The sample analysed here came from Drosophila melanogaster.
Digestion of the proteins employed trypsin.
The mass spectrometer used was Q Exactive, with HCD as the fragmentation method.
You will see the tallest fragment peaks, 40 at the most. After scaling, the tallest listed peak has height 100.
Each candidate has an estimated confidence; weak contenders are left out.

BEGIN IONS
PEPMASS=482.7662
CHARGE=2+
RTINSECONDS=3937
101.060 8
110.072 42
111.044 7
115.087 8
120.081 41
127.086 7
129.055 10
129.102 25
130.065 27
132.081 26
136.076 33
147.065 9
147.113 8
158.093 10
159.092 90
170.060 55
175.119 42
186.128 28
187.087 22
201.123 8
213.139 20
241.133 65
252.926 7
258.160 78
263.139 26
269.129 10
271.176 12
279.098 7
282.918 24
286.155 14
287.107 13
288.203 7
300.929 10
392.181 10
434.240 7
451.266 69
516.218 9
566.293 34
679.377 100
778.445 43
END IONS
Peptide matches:
1) WVIDYLR - firm
Modified residues: none
Molecular formula: C47H69N11O11
Error: +0.0 ppm
Stretches of unproven order: none
Interpreted peaks:
- y5, 679.377
- immonium W, 159.092
- a2, 258.160
- y3, 451.266
- y6, 778.445
- y1, 175.119
- y4, 566.293
- immonium Y, 136.076
- b2, 286.155
- y2-NH3, 271.176
- int. IDY, 392.181
- y1-NH3, 158.093
- y2, 288.203
- int. DY, 279.098
- y3-NH3, 434.240